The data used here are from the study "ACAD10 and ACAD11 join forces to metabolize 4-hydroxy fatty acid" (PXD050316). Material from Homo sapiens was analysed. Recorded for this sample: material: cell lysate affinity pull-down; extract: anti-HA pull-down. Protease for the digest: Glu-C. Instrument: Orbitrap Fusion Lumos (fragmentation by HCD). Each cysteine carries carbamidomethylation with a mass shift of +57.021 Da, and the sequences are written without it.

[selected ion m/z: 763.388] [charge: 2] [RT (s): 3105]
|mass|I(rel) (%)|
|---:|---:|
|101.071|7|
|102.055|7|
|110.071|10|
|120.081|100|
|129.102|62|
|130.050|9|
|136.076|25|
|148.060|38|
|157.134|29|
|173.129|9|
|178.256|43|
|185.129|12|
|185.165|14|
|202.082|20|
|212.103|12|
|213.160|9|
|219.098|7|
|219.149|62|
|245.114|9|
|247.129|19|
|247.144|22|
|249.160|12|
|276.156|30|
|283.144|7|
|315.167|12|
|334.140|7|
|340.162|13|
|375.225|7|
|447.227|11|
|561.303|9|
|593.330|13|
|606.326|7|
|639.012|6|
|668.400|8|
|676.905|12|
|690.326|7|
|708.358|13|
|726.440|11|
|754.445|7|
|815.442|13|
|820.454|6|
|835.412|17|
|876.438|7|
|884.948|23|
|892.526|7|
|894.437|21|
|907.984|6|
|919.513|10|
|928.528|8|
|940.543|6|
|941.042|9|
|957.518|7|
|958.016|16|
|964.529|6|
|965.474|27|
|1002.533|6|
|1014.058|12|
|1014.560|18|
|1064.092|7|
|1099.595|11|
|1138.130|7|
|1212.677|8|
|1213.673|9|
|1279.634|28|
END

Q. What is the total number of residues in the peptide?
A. It contains 13 residues.

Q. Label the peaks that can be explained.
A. 148.060 -> y1, 276.156 -> y2, 375.225 -> y3, 593.330 -> y5, 708.358 -> y6, 894.437 -> y7, 965.474 -> y8, 1279.634 -> y11, 247.144 -> b2, 561.303 -> b5, 130.050 -> y1-18, 219.149 -> a2, 315.167 -> internal-SNL, 334.140 -> internal-DFA, 102.055 -> imm E, 120.081 -> imm F

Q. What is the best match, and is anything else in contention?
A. FVSNLAWDFAVKE
Confidence: 99%
Other candidates: none